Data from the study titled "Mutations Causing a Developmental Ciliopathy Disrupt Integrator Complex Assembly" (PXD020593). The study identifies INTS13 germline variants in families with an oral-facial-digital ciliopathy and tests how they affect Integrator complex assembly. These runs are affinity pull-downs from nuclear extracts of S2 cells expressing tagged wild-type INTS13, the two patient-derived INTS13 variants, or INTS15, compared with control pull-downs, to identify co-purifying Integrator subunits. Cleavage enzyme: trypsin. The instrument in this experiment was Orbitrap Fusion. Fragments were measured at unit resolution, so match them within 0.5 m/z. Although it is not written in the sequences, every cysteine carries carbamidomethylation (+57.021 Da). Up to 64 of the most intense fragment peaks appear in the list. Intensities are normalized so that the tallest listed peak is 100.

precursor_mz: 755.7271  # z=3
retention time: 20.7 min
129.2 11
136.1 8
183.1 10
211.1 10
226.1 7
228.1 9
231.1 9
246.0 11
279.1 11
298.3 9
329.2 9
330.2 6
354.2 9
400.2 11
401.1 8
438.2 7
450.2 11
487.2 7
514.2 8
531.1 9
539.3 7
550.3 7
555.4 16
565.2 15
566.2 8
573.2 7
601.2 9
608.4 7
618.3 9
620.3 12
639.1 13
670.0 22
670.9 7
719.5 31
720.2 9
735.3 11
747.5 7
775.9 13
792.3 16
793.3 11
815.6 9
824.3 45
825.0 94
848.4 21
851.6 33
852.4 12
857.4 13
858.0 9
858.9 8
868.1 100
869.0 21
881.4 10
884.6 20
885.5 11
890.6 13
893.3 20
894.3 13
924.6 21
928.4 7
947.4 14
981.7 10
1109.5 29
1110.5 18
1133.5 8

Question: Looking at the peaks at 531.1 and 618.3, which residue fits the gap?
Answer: A difference of 87.2 is observed; it matches serine (S), residue mass 87.0.

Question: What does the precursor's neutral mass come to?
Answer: 2264.159 Da, calculated as (m/z − 1.00728) × 3.

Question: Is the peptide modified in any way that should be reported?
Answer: The answer is no.

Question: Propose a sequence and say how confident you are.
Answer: GDMNLSPIVGATPQKPTGTAPGR
Reliability: very high, 99%

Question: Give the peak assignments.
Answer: 329.2: y(3), 884.6: y(9), 1109.5: y(11), 555.4: y(11) 2+, 670.0: y(14) 2+, 719.5: y(15) 2+, 775.9: y(16) 2+, 824.3: y(17) 2+, 550.3: y(17) 3+, 868.1: y(18) 2+, 981.7: y(20) 2+, 531.1: b(5), 618.3: b(6), 514.2: b(5)-NH3, 601.2: b(6)-NH3, 400.2: y(4) or b(4)-H2O, 924.6: y(19) 2+ or b(19)-H2O 2+, 885.5: y(9) isotope, 1110.5: y(11) isotope

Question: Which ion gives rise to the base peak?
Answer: The peak at m/z 868.1 is assigned to y(18) 2+, which represents the last 18 residues (SPIVGATPQKPTGTAPGR), charge 2+.